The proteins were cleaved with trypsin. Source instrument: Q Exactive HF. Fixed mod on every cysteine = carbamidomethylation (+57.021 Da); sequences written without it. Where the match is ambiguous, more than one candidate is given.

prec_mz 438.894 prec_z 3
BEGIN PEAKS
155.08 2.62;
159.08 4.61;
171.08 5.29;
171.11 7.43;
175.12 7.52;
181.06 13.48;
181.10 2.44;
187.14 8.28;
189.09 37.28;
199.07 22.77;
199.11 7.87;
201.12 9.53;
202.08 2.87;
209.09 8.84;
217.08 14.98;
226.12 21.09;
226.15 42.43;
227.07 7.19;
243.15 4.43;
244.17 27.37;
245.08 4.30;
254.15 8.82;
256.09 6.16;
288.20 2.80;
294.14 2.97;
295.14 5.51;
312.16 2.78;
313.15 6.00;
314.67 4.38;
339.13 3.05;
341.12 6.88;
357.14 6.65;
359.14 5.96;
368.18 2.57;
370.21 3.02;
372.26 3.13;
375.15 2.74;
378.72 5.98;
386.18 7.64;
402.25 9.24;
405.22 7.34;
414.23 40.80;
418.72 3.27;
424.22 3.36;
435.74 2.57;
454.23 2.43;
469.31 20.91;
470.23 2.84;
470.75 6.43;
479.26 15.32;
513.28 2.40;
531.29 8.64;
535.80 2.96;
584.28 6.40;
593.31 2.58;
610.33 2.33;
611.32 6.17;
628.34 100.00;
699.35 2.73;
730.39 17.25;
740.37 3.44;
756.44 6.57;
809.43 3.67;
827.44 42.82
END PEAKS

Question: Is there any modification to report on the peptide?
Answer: No modifications to list.

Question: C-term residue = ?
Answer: Arginine (R).

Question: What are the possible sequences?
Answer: EDLSNKPENIR
Posterior probability: 0.99

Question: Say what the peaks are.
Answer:
- 628.34: y5
- 479.26: y8++
- 217.08: a2
- 402.25: y3
- 531.29: y4
- 175.12: y1
- 227.07: b2-H2O
- 756.44: y6
- 470.75: y8-NH3++
- 611.32: y5-NH3
- 378.72: y6++
- 314.67: y5++
- 245.08: b2
- 370.21: y6-NH3++
- 535.80: y9++
- 288.20: y2
- 593.31: y10++
- 435.74: y7++
- 454.23: internal PENI
- 513.28: y4-H2O
- 610.33: y5-H2O

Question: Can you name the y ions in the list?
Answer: y1, y2, y3, y4, y5, y6, y7, y8, y9 and y10.

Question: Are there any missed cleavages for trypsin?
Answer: Count: 0.